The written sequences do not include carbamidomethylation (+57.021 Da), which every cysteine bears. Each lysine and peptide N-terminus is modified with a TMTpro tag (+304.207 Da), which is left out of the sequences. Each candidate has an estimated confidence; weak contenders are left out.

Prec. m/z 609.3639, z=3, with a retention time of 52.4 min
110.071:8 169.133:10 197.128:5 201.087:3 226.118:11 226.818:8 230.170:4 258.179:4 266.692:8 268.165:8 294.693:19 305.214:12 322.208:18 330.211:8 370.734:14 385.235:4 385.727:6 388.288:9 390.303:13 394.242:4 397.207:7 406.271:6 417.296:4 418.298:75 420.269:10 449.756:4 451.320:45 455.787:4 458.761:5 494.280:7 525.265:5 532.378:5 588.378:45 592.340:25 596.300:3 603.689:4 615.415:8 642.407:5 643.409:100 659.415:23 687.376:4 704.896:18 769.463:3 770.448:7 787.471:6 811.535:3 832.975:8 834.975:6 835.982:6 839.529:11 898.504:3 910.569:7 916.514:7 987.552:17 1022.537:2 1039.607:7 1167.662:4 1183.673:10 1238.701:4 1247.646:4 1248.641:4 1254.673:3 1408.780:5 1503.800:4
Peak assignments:
643.409	b3
418.298	b1
451.320	y1
588.378	y2
592.340	y8++
659.415	y3
294.693	y2++
704.896	y10++
987.552	y6
390.303	a1
305.214	cleaved tag
839.529	b5
226.118	PQ internal
1183.673	y8
169.133	PV-CO internal
110.071	H immonium
615.415	a3
330.211	y3++
268.165	PVA internal
397.207	PVAE internal
494.280	y6++
916.514	y5
1039.607	b7
770.448	y4-NH3
910.569	b6
385.727	y4-NH3++
787.471	y4
458.761	y5++
197.128	PV internal
525.265	PVAEQ internal
1408.780	y10
1238.701	b9
449.756	y5-H2O++
1167.662	b8
394.242	y4++
603.689	p-NH3+++
811.535	a5
898.504	y5-H2O
596.300	PVAEQA internal
201.087	AE internal
769.463	y4-H2O
Sequence: LPQPVAEQAHK (0.99)
Chemical formula: C70[13C]14H138N18[15N]4O22; Mass error: -0.5 ppm; Intensity explained: 80%; Cleavages seen: 8 of 10; Order not fixed by the main ion series: P2-Q3, P4-V5

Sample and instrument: The proteins were cleaved with trypsin. Data were collected on Orbitrap Fusion Lumos.